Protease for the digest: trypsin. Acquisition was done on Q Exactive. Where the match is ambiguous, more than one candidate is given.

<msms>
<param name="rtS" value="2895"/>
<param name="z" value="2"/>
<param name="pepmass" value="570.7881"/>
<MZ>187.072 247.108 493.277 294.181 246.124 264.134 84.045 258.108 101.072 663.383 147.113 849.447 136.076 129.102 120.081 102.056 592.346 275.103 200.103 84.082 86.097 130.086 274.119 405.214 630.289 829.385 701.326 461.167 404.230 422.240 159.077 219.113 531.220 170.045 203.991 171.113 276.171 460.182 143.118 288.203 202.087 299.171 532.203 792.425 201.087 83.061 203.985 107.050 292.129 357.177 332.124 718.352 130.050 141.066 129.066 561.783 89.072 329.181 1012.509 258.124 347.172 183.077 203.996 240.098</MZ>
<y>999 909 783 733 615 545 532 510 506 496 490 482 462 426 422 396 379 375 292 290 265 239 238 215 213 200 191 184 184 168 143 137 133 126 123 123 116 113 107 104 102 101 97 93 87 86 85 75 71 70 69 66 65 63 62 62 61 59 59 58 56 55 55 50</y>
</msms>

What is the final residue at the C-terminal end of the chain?
Lysine, written K.

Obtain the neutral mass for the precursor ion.
Mass (neutral) 1139.562 Da, computed as (m/z − 1.00728) × 2.

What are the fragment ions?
[(84.045, "Imm-E-H2O"), (84.082, "Imm-K-NH3"), (101.072, "a1"), (102.056, "Imm-E"), (120.081, "Imm-F"), (129.102, "y1-H2O"), (130.086, "y1-NH3"), (136.076, "Imm-Y"), (143.118, "int. AV-CO"), (147.113, "y1"), (159.077, "int. GE-CO"), (171.113, "int. AV"), (183.077, "int. EA-H2O"), (187.072, "int. GE"), (200.103, "int. AQ"), (201.087, "int. EA"), (240.098, "int. GEA-H2O"), (258.108, "int. GEA"), (264.134, "a2"), (274.119, "b2-H2O"), (275.103, "b2-NH3"), (276.171, "y2-H2O"), (292.129, "b2"), (294.181, "y2"), (299.171, "int. VAQ"), (332.124, "b3-NH3"), (347.172, "int. AQF"), (357.177, "int. GEAV"), (404.230, "y3-H2O"), (405.214, "y3-NH3"), (422.240, "y3"), (460.182, "b4-H2O"), (461.167, "b4-NH3"), (493.277, "y4"), (531.220, "b5-H2O"), (532.203, "b5-NH3"), (561.783, "prec-H2O++"), (592.346, "y5"), (630.289, "b6-H2O"), (663.383, "y6"), (701.326, "b7-H2O"), (792.425, "y7"), (829.385, "b8-H2O"), (849.447, "y8"), (1012.509, "y9")]

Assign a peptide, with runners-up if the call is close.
{"QYGEAVAQFK": "99%"}

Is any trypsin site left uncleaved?
Missed cleavages: none.

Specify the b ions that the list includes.
b2.